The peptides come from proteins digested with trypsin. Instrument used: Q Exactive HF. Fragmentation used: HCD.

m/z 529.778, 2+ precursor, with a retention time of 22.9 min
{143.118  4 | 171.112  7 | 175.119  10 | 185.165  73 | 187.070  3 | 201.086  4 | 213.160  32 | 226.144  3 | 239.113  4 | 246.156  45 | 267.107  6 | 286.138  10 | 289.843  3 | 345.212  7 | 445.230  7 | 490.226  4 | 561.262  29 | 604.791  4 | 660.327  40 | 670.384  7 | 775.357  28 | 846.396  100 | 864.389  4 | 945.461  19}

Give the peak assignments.
175.119 [y1 +R]; 246.156 [y2 +A]; 490.226 [y4 +ED]; 561.262 [y5 +A]; 660.327 [y6 +V]; 775.357 [y7 +D]; 846.396 [y8 +A]; 945.461 [y9 +V]; 213.160 [b2 +IV]; 185.165 [a2]; 143.118 [int. VA-CO]; 171.112 [int. VA]; 187.070 [int. AD]; 201.086 [int. AE]; 286.138 [int. VAD]

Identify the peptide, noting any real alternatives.
IVADVAEDAR (0.99)

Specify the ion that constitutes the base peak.
Ion y8 is the peak at m/z 846.396: the last 8 residues (ADVAEDAR), charge 1+.

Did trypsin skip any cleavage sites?
None were missed.